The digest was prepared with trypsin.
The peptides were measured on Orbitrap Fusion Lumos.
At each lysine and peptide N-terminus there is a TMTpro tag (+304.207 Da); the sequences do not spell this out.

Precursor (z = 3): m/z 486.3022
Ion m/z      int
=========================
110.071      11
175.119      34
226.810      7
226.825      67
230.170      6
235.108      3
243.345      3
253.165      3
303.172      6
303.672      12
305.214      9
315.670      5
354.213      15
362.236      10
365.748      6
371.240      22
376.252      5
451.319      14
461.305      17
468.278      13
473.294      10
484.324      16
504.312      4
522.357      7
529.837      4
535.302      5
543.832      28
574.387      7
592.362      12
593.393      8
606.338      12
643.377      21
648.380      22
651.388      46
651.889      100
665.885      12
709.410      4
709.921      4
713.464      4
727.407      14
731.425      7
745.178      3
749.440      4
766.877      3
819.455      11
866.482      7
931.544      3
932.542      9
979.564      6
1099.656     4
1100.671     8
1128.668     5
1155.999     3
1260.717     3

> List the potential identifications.
GVLRNELPVR
Posterior probability: 0.99

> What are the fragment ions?
| m/z | ion |
|---|---|
| 175.119 | y1 |
| 305.214 | whole tag |
| 354.213 | y3-NH3 |
| 362.236 | b1 |
| 365.748 | b4^2 |
| 371.240 | y3 |
| 461.305 | b2 |
| 484.324 | y4 |
| 543.832 | b7^2 |
| 574.387 | b3 |
| 592.362 | b8^2 |
| 713.464 | b4-NH3 |
| 727.407 | y6 |
| 866.482 | y7-NH3 |
| 979.564 | y8-NH3 |

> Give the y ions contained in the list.
y1, y3, y4 and y6.

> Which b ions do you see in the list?
b1, b2, b3, b4, b7 and b8.

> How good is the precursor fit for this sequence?
The calculated m/z comes out at 486.3022, for an error of +0.1 ppm.

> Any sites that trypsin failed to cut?
1 skipped, after R4.